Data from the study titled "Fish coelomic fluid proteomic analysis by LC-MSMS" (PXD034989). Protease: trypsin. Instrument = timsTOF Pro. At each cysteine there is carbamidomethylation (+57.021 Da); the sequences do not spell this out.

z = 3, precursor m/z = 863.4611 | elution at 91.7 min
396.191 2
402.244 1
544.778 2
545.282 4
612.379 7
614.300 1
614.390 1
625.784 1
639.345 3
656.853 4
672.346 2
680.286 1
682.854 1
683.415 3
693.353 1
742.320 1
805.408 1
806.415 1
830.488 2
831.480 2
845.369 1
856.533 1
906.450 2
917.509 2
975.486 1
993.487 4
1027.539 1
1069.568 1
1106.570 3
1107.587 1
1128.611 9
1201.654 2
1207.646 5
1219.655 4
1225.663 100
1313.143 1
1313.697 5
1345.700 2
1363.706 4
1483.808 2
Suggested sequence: LLSGFTADTSLLGSPPNSFAPLVQR
Match confidence: confident, 99%
Mods: none
Molecular formula: C117H186N30O36
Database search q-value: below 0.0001
Peaks accounted for:
y11: 1225.66
y10: 1128.61
y5: 612.38
y11-18: 1207.65
b12: 1219.66
y12^2: 656.85
b10: 993.49
b14: 1363.71
b11: 1106.57
y6: 683.42
b12-18: 1201.65
b9: 906.45
b14-18: 1345.70
y8: 917.51
y7: 830.49
b10-18: 975.49
b8: 805.41
y3: 402.24
y20-17^2: 1027.54